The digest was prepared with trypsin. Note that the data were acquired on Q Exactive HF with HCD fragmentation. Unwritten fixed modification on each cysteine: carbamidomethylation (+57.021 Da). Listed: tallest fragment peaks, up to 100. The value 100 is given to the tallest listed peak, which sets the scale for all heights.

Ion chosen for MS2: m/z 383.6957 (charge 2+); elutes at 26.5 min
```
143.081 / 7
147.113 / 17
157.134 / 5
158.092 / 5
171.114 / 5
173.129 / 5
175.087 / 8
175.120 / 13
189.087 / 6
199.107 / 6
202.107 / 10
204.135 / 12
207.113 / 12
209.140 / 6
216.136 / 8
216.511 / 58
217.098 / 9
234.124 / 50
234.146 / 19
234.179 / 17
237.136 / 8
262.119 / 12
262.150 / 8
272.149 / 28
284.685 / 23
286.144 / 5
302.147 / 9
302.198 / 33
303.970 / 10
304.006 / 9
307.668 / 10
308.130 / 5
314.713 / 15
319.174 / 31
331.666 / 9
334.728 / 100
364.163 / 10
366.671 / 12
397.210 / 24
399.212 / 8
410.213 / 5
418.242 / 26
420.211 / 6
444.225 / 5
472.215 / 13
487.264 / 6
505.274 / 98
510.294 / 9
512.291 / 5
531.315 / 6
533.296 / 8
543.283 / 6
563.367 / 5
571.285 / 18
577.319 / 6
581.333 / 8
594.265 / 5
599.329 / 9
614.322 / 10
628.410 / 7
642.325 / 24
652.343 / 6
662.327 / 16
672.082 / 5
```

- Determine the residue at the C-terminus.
  The residue is arginine (R).

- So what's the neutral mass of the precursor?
  By the relation M = (m/z − 1.00728) × 2, M is 765.377 Da.

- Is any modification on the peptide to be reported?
  No modification to report.

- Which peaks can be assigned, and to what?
  158.092 y1-NH3; 175.120 y1; 234.124 a2; 262.119 b2; 262.150 y2; 302.147 y3-NH3; 319.174 y3; 418.242 y4; 487.264 y5-H2O; 505.274 y5; 652.343 y6

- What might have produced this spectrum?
  NFSVGSR 99%

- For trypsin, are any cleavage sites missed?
  No.

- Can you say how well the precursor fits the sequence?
  The deviation from the calculated m/z of 383.6958 is -0.1 ppm.

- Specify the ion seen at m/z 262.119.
  m/z 262.119 is b2: the first 2 residues (NF), charge 1+.

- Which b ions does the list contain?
  b2.